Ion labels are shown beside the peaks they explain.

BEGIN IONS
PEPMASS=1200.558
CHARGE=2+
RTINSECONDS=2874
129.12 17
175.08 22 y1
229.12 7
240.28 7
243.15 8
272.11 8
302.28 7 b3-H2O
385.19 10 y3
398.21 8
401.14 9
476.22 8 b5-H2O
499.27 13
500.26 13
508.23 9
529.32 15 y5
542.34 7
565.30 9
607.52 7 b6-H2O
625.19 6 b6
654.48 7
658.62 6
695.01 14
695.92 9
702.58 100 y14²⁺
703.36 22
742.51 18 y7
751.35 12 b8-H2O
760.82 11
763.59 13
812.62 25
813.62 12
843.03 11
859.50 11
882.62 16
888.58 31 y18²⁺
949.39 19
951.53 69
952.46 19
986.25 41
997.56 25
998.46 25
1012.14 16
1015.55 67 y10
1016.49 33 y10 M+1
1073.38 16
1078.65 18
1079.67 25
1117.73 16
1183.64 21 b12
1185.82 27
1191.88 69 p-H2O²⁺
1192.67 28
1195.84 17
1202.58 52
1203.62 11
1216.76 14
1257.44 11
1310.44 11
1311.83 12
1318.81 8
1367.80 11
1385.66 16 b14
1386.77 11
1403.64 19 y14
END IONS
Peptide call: ATFSSMSGLDSVSDSGEGRGSPLR (fairly high)
PTMs: none
Matched intensity: 37%
Bonds covered: 8 of 23
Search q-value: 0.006
Species: Mus musculus
Measured neutral mass: 2399.101 Da

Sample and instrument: Sample origin: Mus musculus. Sample details: strain: TX1072 female embryonic stem cell line or derived clone; material: embryonic stem cell nuclear extract; extract: anti-FLAG immunoprecipitation, on-bead digest. Protein cleavage by trypsin. Peptides were fragmented with HCD and the spectra were recorded on Orbitrap Fusion. The fragment scans are low resolution (about ±0.5 m/z).